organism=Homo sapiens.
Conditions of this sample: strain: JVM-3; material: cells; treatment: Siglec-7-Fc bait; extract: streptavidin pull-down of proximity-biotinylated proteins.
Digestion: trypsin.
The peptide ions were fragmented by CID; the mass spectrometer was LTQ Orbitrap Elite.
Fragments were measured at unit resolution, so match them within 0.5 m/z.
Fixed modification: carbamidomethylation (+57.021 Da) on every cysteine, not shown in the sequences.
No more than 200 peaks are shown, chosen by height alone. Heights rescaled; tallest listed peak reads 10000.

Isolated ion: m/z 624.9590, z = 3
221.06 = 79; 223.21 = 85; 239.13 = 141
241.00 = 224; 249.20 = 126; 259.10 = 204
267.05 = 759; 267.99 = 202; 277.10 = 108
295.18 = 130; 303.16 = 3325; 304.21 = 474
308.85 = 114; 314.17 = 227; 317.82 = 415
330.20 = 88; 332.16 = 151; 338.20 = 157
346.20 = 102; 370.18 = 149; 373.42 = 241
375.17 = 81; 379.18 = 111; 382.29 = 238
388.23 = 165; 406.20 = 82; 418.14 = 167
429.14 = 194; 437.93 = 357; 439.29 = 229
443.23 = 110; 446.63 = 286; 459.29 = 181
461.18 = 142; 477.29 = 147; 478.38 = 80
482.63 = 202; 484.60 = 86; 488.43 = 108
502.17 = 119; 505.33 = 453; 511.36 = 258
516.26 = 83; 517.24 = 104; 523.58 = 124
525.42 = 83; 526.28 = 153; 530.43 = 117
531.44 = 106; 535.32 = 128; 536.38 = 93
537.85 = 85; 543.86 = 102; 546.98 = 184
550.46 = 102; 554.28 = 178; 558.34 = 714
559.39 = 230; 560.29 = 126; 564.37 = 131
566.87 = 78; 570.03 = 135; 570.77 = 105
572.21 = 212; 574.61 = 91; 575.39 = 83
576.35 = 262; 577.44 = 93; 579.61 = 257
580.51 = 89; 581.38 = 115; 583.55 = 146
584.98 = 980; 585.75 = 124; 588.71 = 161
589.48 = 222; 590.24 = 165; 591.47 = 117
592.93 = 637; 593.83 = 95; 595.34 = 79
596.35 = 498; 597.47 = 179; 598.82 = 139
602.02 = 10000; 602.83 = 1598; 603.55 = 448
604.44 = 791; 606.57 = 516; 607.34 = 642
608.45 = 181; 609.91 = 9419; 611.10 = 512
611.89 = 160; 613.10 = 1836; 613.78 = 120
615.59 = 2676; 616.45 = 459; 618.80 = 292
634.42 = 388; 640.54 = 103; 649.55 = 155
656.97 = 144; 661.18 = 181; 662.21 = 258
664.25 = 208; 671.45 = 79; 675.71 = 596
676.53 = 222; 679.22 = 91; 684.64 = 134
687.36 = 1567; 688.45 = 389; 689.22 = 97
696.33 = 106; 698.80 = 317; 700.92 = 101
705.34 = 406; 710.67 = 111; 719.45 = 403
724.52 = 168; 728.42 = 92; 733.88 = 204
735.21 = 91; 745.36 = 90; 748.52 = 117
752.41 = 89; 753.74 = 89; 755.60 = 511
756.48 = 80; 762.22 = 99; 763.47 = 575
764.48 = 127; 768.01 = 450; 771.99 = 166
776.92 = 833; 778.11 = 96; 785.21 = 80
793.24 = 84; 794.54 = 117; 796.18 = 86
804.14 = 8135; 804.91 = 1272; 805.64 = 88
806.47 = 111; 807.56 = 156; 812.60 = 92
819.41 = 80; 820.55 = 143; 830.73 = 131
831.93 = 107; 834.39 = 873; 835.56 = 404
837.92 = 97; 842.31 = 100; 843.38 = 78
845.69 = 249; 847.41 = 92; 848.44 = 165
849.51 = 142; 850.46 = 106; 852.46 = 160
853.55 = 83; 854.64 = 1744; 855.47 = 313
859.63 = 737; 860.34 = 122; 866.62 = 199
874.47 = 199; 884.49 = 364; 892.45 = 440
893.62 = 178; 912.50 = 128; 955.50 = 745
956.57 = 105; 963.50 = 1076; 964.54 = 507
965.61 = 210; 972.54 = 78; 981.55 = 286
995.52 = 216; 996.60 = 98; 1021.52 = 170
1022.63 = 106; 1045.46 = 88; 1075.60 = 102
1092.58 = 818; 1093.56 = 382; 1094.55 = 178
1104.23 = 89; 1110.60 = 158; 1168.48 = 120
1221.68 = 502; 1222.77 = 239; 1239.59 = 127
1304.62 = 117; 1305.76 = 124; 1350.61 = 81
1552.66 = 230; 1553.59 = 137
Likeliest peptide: (+27.99)-HTPLVEFEEEESDKR
P(correct): 85%
Close rivals: anything else, 15%
Mods: formylation on the N-terminus
Formula: C80H121N21O31
Monoisotopic mass: 1871.8537 Da
Intensity explained: 33%
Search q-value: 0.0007
Protein: Methylcrotonoyl-CoA carboxylase subunit alpha, mitochondrial (MCCC1, Q96RQ3)
Location: 708-722
Order not fixed by the main ion series: S12-D13, K14-R15
Peak assignments: 267.05: b2; 303.16: y2; 446.63: y7^2+; 505.33: y4; 511.36: y8^2+; 558.34: b5-H2O; 559.39: b5-H2O M+1; 576.35: b5; 577.44: b5 M+1; 584.98: y9^2+; 634.42: y5; 687.36: b6-H2O; 688.45: b6-H2O M+1; 698.80: y11^2+; 705.34: b6; 755.60: y12^2+; 763.47: y6; 764.48: y6 M+1; 776.92: b13-H2O^2+; 804.14: y13^2+; 834.39: b7-H2O; 835.56: b7-H2O M+1; 854.64: y14^2+; 892.45: y7; 893.62: y7 M+1; 963.50: b8-H2O; 964.54: b8-H2O M+1; 981.55: b8; 1092.58: b9-H2O; 1093.56: b9-H2O M+1